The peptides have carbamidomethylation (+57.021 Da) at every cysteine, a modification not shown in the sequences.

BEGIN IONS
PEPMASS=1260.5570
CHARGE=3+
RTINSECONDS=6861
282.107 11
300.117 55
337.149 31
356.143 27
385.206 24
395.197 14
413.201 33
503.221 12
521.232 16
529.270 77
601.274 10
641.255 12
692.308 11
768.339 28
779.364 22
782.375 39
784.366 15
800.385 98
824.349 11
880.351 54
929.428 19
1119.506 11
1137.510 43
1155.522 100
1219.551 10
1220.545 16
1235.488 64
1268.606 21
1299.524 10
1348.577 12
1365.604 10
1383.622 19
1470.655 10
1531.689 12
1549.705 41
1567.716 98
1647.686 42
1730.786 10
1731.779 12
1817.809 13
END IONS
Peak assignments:
* 282.107 = internal PSD-H2O
* 300.117 = internal PSD
* 337.149 = b3-H2O
* 356.143 = internal PEE
* 413.201 = internal PSDL
* 521.232 = b5-H3PO4
* 529.270 = y4
* 782.375 = y7-H2O
* 784.366 = y14^2
* 800.385 = y7
* 929.428 = y8
* 1137.510 = y10-H2O
* 1155.522 = y10
* 1268.606 = y11
* 1299.524 = b12
* 1383.622 = y12
* 1470.655 = y13
* 1549.705 = y14-H2O
* 1567.716 = y14
* 1730.786 = y15
* 1731.779 = y15 isotope
* 1817.809 = y16
Candidate: EPQPS[Phospho]PPAQETGYSTLAQSYPSDLPEEPSSPQER
Confidence in the match: uncertain
Close rivals: EPQPSPPAQETGYS[Phospho]TLAQSYPSDLPEEPSSPQER - outside chance; EPQPSPPAQETGY[Phospho]STLAQSYPSDLPEEPSSPQER - outside chance; EPQPSPPAQETGYST[Phospho]LAQSYPSDLPEEPSSPQER - outside chance
Localization is not certain.
Observed mass: 3778.649 Da

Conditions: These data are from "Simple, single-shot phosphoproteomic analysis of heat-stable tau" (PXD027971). The study's record names Macaca mulatta and Rattus norvegicus. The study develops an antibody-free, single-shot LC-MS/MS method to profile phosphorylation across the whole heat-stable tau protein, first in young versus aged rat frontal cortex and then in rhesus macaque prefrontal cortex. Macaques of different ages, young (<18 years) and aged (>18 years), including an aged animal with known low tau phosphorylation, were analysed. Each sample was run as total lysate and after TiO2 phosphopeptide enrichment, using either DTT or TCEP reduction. The proteins were cleaved with trypsin. Mass spectrometer: Q Exactive.